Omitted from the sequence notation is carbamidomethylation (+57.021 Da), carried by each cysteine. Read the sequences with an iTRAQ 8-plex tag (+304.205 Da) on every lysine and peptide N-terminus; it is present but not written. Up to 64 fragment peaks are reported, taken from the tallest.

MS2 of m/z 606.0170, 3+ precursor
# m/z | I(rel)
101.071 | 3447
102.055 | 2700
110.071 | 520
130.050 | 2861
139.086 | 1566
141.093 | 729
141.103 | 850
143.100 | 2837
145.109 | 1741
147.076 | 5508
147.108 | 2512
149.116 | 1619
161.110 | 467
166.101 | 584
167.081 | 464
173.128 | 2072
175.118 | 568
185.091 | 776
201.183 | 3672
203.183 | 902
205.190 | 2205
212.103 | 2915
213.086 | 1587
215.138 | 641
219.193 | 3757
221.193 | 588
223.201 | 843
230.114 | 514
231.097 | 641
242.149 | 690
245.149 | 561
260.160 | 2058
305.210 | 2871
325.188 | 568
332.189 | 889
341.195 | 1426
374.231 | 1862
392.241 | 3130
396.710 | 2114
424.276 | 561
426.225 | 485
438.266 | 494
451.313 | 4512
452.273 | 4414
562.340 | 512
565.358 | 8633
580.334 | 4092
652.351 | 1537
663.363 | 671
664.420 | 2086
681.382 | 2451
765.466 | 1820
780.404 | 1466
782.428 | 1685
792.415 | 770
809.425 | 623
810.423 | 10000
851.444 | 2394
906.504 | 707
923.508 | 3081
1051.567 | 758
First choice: FQTEIQTVNK (99%)
Modified residues: only the fixed ones | Calculated mass: 1815.0352 Da | Precursor error: -3.3 ppm | Matched intensity: 47% | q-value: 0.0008 | Neutral mass: 1815.029 Da
Explained peaks:
m/z 810.423: b4
m/z 565.358: y2
m/z 451.313: y1
m/z 452.273: b1
m/z 580.334: b2
m/z 101.071: immonium Q
m/z 923.508: b5
m/z 305.210: cleaved tag
m/z 102.055: immonium E
m/z 681.382: b3
m/z 664.420: y3
m/z 374.231: y4-H2O^2+
m/z 765.466: y4
m/z 782.428: a4
m/z 792.415: b4-H2O
m/z 1051.567: b6
m/z 663.363: b3-H2O
m/z 424.276: a1
m/z 438.266: y5-H2O^2+

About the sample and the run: Protease: trypsin. Acquisition instrument: Q Exactive.